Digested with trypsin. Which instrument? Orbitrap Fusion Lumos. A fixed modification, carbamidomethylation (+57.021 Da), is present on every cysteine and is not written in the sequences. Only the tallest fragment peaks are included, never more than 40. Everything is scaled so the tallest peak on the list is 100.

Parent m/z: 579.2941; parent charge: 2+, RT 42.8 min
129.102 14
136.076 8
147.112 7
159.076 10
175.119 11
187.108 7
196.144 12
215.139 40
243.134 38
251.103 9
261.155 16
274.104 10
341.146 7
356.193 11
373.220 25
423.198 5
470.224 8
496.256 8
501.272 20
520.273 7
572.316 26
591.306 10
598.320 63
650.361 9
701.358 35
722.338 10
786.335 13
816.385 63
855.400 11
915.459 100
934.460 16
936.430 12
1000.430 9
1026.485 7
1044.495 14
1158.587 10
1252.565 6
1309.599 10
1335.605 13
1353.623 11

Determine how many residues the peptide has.
The peptide has 10 residues.

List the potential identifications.
LEVDEAQPTR - 0.99

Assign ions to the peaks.
175.119 [y1], 215.139 [a2], 243.134 [b2], 356.193 [y3-NH3], 373.220 [y3], 572.316 [y5], 701.358 [y6], 816.385 [y7], 915.459 [y8], 1026.485 [y9-H2O], 1044.495 [y9]